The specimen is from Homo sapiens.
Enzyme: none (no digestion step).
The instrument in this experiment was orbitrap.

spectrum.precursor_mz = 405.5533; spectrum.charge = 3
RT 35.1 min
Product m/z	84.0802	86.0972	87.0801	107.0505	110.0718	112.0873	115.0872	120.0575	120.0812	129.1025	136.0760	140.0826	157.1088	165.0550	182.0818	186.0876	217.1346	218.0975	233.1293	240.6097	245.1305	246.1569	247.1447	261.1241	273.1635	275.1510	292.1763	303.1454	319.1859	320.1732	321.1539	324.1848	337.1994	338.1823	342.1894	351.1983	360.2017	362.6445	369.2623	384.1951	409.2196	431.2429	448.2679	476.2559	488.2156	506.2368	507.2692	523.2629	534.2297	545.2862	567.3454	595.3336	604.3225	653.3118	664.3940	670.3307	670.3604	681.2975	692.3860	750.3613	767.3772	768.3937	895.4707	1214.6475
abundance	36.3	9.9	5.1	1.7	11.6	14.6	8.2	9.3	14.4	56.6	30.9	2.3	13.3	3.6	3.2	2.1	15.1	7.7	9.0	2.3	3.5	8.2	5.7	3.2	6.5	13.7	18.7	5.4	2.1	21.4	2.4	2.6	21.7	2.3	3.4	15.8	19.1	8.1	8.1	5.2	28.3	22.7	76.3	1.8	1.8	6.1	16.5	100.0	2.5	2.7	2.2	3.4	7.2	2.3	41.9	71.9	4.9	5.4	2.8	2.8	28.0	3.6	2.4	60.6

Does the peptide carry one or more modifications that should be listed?
The answer is no.

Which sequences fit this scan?
RYKPFNARY - near certain, 99%

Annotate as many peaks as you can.
182.0818 = y1; 338.1823 = y2; 409.2196 = y3; 523.2629 = y4; 670.3307 = y5; 767.3772 = y6; 384.1951 = y6++; 895.4707 = y7; 320.1732 = b2; 448.2679 = b3; 273.1635 = b4++; 692.3860 = b5; 321.1539 = y2-NH3; 506.2368 = y4-NH3; 653.3118 = y5-NH3; 750.3613 = y6-NH3; 303.1454 = b2-NH3; 431.2429 = b3-NH3; 292.1763 = a2; 664.3940 = a5; 1214.6475 = prec; 186.0876 = internal-NA; 217.1346 = internal-PF-CO; 245.1305 = internal-PF; 342.1894 = internal-NAR; 84.0802 = imm K-NH3; 112.0873 = imm R-NH3; 120.0812 = imm F; 136.0760 = imm Y